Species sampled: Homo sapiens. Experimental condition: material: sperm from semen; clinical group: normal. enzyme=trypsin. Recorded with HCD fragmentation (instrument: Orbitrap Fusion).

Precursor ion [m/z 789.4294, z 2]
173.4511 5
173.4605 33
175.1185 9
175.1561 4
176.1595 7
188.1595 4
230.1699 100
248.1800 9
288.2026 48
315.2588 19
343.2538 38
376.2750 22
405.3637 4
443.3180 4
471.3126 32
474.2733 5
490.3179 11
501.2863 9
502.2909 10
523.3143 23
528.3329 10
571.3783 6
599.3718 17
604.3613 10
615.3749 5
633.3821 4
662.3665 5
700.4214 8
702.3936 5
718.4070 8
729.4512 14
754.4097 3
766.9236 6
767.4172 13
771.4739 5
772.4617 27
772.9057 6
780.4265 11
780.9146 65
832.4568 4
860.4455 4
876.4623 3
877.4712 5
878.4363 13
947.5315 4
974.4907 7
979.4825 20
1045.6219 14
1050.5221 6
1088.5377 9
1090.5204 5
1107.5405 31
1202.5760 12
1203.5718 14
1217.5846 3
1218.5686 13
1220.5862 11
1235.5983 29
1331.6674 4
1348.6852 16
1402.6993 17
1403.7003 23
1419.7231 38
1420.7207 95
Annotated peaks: tag ion at 230.17, a1 at 315.26, b1 at 343.25, y1 at 376.28, a2 at 443.32, b2 at 471.31, y2 at 490.32, b3 at 528.33, a4 at 571.38, b4 at 599.37, y3 at 604.36, b5 at 700.42, y4 at 718.41, prec-H2O++ at 780.43, prec-NH3++ at 780.91, a6 at 832.46, b6 at 860.45, y5 at 878.44, b7 at 974.49, y6 at 979.48, y7 at 1050.52, b8 at 1088.54, y8-NH3 at 1090.52, y8 at 1107.54, b9 at 1202.58, b9 13C at 1203.57, y9-H2O at 1217.58, y9-NH3 at 1218.57, y9 at 1235.60
Matches:
1. [TMT6plex]-LQGATC[Carbamidomethyl]NNNK[TMT6plex] - very high, 99%
Matched intensity: 52%; Backbone bonds with an ion: 9 of 9; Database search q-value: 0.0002; Protein's organism: Homo sapiens; Order not fixed by the main ion series: none